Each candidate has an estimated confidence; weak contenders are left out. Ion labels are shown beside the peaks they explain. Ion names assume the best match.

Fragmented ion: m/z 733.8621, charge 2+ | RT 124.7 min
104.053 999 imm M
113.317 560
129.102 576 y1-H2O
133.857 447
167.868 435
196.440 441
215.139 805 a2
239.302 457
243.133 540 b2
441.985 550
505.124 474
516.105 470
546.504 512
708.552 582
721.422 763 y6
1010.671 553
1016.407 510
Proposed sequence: ELMENELSNFLK, 60%
Measured neutral mass: 1465.710 Da

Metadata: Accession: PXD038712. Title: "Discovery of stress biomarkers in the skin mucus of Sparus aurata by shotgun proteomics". Source species: Sparus aurata. Sample conditions: material: skin mucus; treatment: hypoxia. The protease here was trypsin. Tandem mass spectra were obtained on Q Exactive.